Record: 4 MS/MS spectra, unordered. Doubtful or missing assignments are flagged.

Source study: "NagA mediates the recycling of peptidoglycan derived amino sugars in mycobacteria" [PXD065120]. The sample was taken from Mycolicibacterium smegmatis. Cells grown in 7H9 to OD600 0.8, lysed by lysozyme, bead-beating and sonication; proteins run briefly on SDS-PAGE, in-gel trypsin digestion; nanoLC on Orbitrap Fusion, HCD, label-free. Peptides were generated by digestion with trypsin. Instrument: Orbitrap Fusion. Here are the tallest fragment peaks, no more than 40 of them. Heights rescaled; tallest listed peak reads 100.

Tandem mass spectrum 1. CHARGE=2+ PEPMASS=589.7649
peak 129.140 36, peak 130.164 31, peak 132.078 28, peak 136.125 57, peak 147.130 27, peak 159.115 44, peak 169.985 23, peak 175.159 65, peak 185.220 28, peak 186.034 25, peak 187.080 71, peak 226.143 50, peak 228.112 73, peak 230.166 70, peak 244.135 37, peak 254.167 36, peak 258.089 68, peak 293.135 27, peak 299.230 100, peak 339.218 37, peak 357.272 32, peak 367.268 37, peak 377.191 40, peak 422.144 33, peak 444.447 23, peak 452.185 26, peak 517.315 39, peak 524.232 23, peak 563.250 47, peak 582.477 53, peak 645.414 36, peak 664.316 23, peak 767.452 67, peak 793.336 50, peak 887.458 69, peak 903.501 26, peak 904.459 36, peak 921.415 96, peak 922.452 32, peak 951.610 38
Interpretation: AWQETWSDR (confident)
Molecular formula: C52H71N15O17
Mass error: +0.0 ppm
Protein's organism: Mycolicibacterium smegmatis
Fragment matches: 377.191 (y3) | 563.250 (y4) | 664.316 (y5) | 793.336 (y6) | 921.415 (y7) | 452.185 (y7-H2O++)

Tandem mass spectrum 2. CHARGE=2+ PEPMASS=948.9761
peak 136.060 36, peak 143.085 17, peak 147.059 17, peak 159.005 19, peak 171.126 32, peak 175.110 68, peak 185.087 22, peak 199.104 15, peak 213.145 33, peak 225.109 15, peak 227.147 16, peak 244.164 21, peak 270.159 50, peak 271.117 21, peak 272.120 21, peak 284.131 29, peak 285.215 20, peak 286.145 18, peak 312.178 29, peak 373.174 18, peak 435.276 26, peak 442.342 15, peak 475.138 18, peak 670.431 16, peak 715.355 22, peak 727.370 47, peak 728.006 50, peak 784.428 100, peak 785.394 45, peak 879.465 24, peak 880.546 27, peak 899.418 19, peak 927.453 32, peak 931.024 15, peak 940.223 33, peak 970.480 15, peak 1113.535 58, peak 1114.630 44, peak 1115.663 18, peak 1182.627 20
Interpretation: GGITDRDVLADYGEFLR (probable)
Molecular formula: C83H129N23O28
Mass error: -0.0 ppm
Protein's organism: Mycolicibacterium smegmatis
Fragment matches: 435.276 (y3) | 784.428 (y6) | 899.418 (y7) | 970.480 (y8) | 1182.627 (y10) | 727.370 (y12++) | 715.355 (b7) | 927.453 (b9) | 1113.535 (b11)

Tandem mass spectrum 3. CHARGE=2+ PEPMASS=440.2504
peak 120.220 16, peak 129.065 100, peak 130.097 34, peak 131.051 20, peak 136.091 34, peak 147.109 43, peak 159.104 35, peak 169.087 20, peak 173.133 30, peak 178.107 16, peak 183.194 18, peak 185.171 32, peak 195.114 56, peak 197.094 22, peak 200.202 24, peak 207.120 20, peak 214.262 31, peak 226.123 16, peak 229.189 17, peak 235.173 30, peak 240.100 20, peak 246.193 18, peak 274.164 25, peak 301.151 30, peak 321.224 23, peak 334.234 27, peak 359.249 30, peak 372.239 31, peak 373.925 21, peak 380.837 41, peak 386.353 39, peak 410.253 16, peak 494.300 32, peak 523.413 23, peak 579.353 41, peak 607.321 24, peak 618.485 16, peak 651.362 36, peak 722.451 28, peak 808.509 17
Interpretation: AGATGYLVK (probable)
Molecular formula: C40H66N10O12
Mass error: +0.1 ppm
Fragment matches: 147.109 (y1) | 579.353 (y5) | 129.065 (b2) | 301.151 (b4)

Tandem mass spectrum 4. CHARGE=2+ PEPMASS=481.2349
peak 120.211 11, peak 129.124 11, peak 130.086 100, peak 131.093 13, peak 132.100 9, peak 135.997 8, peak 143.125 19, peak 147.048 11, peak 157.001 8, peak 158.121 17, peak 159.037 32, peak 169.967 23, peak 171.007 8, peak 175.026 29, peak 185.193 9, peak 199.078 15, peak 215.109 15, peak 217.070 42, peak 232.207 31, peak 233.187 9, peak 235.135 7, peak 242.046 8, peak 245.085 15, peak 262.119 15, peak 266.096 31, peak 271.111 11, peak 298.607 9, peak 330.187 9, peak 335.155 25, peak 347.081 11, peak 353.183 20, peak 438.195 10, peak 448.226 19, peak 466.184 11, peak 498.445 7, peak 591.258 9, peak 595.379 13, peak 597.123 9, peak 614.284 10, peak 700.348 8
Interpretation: FNPPASLES (likely)
Fragment matches: 700.348 (y7) | 262.119 (b2) | 614.284 (b6) | 245.085 (b2-NH3)